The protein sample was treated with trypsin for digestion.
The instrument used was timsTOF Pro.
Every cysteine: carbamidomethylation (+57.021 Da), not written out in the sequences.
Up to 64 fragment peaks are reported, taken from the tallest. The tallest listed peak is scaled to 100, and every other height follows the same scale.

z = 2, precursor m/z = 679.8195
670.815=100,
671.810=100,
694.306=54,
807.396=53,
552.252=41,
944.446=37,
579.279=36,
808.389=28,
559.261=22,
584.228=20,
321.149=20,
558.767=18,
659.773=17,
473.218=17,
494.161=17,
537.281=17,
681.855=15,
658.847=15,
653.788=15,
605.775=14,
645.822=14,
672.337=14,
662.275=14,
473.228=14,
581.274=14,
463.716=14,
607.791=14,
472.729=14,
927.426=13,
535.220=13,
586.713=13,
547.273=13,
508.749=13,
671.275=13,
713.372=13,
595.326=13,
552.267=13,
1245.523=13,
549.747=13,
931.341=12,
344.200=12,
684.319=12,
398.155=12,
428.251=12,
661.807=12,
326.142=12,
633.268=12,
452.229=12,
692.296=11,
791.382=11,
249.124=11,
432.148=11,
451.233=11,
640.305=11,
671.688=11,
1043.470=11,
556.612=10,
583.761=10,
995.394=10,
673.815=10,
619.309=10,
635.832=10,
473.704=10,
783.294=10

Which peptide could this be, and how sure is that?
1. QNTAHLDQFER | 99%

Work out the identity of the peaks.
670.815 -> precursor-H2O²⁺ | 694.306 -> y5 | 807.396 -> y6 | 552.252 -> b5 | 944.446 -> y7 | 579.279 -> y4 | 558.767 -> y9²⁺ | 473.228 -> y7²⁺ 13C | 463.716 -> y7-H2O²⁺ | 472.729 -> y7²⁺ | 927.426 -> y7-NH3 | 535.220 -> b5-NH3 | 398.155 -> b4-NH3 | 326.142 -> b3-H2O | 451.233 -> y3 | 583.761 -> b10-H2O²⁺

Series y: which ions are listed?
y3, y4, y5, y6, y7 and y9.

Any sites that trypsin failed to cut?
No missed sites.

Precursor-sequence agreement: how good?
The error is -9.6 ppm, given a calculated m/z of 679.8260.